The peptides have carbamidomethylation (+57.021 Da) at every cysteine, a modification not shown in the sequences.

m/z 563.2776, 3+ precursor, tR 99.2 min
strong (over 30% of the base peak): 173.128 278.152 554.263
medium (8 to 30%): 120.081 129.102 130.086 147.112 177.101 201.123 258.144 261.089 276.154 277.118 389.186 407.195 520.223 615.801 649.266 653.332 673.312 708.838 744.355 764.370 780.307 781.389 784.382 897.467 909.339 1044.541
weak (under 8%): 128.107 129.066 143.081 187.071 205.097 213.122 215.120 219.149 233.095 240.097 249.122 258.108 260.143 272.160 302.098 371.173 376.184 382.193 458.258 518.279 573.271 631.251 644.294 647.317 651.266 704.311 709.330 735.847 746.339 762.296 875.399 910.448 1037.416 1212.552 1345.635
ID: SIAADGEFLHELEEK
Confidence in the match: 0.99
Share of listed intensity explained: 52%
Bond coverage: 11 of 14
Precursor neutral mass: 1686.811 Da
Order not fixed by the main ion series: S1-I2, G6-E7, L12-E13
Peak identities:
y1 +K: 147.11
y2 +E: 276.15
y4 +LE: 518.28
y5 +E: 647.32
y6 +H: 784.38
y7 +L: 897.47
y8 +F: 1044.54
y10++ +GE: 615.80
y11 +D: 1345.64
y11++: 673.31
y12++ +A: 708.84
y13++ +A: 744.36
b2 +SI: 201.12
b3 +A: 272.16
b7: 644.29
y1-H2O: 129.10
y1-NH3: 130.09
y2-H2O: 258.14
y13-NH3++: 735.85
a2: 173.13
internal AA: 143.08
internal AD: 187.07
internal EF-CO: 249.12
internal AAD: 258.11
internal EF: 277.12
internal DGE: 302.10
imm F: 120.08

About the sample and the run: The sample was taken from Homo sapiens. Recorded for this sample: strain: K562; treatment: none (nuclear proteome); extract: nuclear extract, FASP digest; method: label-free, SAX fractionation; fraction: SAX pH 3. Fragmentation by HCD.